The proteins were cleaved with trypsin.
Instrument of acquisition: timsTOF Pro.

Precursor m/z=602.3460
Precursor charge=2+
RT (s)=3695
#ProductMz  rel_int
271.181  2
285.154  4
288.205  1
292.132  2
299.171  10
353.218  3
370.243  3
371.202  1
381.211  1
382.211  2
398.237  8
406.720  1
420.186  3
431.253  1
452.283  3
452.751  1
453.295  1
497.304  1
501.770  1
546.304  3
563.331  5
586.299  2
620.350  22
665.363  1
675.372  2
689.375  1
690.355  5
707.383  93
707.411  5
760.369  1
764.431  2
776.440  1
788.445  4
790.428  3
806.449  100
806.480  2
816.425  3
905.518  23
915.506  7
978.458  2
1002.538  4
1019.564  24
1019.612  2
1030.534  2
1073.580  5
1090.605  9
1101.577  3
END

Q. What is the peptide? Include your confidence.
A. LANVVSGFQLR
Posterior probability: 99%
Not ruled out: none found

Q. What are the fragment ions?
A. 271.181 a3+ | 285.154 internal-ANV | 288.205 y2+ | 299.171 b3+ | 370.243 a4+ | 381.211 b4-NH3+ | 398.237 b4+ | 420.186 internal-SGFQ | 497.304 b5+ | 501.770 y9-NH3++ | 546.304 y4-NH3+ | 563.331 y4+ | 620.350 y5+ | 689.375 y6-H2O+ | 690.355 y6-NH3+ | 707.383 y6+ | 806.449 y7+ | 905.518 y8+ | 1002.538 y9-NH3+ | 1019.564 y9+ | 1073.580 y10-NH3+ | 1090.605 y10+

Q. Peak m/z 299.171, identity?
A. The peak at m/z 299.171 belongs to b3+, i.e. the first 3 residues (LAN), charge 1+.

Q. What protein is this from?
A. Apple domain-containing protein (A0A8D0CV12, Sander lucioperca), residues 295 to 305; number of other genes with the same peptide: 1.

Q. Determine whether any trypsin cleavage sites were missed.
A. Zero missed sites.

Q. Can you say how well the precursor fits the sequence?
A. A theoretical m/z of 602.3459 puts the error at +0.2 ppm.